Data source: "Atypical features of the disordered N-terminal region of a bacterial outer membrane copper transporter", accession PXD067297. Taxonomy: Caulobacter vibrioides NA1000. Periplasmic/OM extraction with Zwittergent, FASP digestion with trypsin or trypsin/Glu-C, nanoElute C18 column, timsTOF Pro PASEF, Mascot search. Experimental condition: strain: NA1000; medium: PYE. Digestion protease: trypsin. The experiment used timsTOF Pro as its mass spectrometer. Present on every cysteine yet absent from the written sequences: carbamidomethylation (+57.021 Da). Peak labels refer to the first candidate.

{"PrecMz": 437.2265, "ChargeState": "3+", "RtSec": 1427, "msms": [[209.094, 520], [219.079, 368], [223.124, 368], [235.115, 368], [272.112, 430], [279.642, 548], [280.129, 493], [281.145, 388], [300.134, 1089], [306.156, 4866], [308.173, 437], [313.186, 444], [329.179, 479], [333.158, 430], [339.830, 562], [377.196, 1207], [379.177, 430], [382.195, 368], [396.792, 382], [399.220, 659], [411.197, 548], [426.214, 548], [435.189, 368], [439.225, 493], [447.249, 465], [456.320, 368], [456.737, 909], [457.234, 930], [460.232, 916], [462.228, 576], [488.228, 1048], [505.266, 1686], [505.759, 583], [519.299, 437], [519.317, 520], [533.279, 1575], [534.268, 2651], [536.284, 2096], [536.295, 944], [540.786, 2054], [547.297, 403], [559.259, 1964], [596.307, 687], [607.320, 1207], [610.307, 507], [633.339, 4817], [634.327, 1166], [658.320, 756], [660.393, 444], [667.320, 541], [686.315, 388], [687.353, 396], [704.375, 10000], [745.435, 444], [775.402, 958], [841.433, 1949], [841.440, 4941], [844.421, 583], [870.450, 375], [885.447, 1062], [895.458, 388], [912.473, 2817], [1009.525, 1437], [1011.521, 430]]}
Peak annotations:
306.156,y2
308.173,internal HAV
399.220,internal AVLD
456.737,y8++
505.266,y9++
534.268,y4
540.786,y10++
596.307,y11-NH3++
633.339,y5
687.353,y6-NH3
704.375,y6
841.433,y7
912.473,y8
1009.525,y9
Rank 1: TQAPAHAVLDMR (confidence 99%)
Intensity explained: 48%
Bonds covered: 8 of 11
Protein match: Two-component receiver protein SpdR (spdR, A0A0H3C6B9)
Residues whose order the peaks leave open: T1-Q2, L9-D10, M11-R12